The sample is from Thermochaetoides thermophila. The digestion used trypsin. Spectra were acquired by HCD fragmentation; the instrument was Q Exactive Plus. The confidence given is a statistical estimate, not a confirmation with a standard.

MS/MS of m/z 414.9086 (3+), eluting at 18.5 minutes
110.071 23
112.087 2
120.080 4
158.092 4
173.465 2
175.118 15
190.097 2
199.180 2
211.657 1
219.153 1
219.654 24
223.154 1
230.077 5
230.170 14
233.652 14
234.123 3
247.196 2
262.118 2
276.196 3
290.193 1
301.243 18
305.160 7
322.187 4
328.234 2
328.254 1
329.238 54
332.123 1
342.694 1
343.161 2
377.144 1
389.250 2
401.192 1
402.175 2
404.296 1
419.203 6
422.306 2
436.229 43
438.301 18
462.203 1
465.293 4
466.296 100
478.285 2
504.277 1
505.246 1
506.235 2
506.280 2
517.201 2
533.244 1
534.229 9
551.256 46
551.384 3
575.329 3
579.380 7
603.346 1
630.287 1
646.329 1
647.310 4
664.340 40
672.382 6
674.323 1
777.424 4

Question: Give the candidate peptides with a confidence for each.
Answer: [TMT6plex]-VHILN[Deamidated]NFR 0.99

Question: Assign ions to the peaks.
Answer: 175.118 (y1), 322.187 (y2), 436.229 (y3), 551.256 (y4), 664.340 (y5), 777.424 (y6), 329.238 (b1), 466.296 (b2), 233.652 (b2++), 579.380 (b3), 290.193 (b3++), 158.092 (y1-NH3), 305.160 (y2-NH3), 419.203 (y3-NH3), 533.244 (y4-H2O), 534.229 (y4-NH3), 647.310 (y5-NH3), 301.243 (a1), 438.301 (a2), 551.384 (a3), 230.077 (int. N[Deamidated]N), 234.123 (int. NF-CO), 262.118 (int. NF), 343.161 (int. LN[Deamidated]N), 377.144 (int. N[Deamidated]NF), 110.071 (H immonium), 112.087 (R-NH3 immonium), 120.080 (F immonium), 230.170 (tag ion)